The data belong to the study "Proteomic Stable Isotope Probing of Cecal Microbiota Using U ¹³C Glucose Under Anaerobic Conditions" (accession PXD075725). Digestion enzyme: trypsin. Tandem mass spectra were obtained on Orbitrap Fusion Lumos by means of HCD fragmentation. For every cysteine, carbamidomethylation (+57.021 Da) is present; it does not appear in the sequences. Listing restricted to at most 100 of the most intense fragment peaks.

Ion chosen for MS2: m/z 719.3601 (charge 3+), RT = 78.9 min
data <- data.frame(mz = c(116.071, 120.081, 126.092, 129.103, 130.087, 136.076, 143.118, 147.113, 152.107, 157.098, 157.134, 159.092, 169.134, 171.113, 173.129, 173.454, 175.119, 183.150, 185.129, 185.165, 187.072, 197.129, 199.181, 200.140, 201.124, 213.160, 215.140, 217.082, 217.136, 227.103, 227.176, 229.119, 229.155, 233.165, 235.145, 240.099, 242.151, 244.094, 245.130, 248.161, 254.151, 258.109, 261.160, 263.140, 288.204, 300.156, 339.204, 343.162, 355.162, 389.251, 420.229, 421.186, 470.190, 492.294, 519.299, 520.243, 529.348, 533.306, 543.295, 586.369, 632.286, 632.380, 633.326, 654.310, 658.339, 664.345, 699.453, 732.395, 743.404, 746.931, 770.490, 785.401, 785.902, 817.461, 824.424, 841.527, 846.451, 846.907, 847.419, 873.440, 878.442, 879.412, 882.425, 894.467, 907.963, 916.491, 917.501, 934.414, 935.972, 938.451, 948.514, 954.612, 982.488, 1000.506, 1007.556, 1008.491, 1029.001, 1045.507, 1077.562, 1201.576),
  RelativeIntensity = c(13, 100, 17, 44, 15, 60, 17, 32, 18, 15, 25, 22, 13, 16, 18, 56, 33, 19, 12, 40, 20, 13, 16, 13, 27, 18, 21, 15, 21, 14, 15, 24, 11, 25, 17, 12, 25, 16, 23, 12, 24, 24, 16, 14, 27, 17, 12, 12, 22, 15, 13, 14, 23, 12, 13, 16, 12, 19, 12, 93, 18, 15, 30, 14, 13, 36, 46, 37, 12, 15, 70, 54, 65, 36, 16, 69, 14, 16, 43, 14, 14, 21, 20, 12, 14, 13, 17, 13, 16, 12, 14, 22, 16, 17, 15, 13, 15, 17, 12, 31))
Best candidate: VGEGPFPTELFDEIAHEIR [good]
Elemental formula: C98H146N24O31; Precursor mass error: -0.1 ppm; Matched intensity: 16%; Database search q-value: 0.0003
Peaks accounted for: 120.081: imm(F), 129.103: a2, 157.098: b2, 175.119: y1, 288.204: y2, 343.162: b4, 785.401: y13++, 785.902: y13++ isotope, 935.972: y16++, 1029.001: y18++